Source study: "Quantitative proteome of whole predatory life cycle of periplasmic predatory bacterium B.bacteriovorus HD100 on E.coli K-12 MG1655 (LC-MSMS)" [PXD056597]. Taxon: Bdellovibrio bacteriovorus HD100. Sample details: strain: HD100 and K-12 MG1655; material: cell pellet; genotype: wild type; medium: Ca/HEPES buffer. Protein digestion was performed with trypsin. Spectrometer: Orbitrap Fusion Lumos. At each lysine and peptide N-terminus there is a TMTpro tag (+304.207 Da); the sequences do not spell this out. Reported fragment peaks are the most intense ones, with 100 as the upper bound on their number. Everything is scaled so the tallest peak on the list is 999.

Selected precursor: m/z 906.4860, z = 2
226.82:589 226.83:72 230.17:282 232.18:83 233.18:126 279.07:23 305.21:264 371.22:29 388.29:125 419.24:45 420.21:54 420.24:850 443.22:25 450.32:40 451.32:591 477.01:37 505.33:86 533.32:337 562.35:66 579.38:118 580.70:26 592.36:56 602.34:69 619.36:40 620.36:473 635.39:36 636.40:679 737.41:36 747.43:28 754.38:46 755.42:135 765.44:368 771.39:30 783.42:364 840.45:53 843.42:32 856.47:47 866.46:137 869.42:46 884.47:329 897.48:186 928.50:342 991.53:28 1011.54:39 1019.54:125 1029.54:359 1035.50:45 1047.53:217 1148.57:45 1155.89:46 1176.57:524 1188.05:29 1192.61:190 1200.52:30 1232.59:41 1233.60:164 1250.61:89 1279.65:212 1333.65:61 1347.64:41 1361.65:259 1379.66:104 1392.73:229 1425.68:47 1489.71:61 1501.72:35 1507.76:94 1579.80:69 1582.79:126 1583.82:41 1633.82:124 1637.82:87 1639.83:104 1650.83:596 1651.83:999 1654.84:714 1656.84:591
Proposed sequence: DLSYTYEGQK
Posterior probability: 0.99
Not ruled out: nothing close
PTMs: only the fixed ones; Elemental formula: C69[13C]14H128N14[15N]4O26; Monoisotopic mass: 1810.9598 Da; Precursor error: -1.3 ppm; Bond coverage: 9 of 9; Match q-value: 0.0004; Measured neutral mass: 1810.957 Da; Stretches of unproven order: none
Interpreted peaks:
| m/z | ion |
|---|---|
| 305.21 | intact tag |
| 420.24 | b1 |
| 451.32 | y1 |
| 505.33 | a2 |
| 533.32 | b2 |
| 562.35 | y2-NH3 |
| 579.38 | y2 |
| 592.36 | a3 |
| 602.34 | b3-H2O |
| 620.36 | b3 |
| 636.40 | y3 |
| 747.43 | y4-H2O |
| 755.42 | a4 |
| 765.44 | y4 |
| 783.42 | b4 |
| 856.47 | a5 |
| 866.46 | b5-H2O |
| 884.47 | b5 |
| 897.48 | p-H2O++ |
| 928.50 | y5 |
| 1011.54 | y6-H2O |
| 1019.54 | a6 |
| 1029.54 | y6 |
| 1047.53 | b6 |
| 1148.57 | a7 |
| 1176.57 | b7 |
| 1192.61 | y7 |
| 1233.60 | b8 |
| 1279.65 | y8 |
| 1333.65 | a9 |
| 1361.65 | b9 |
| 1392.73 | y9 |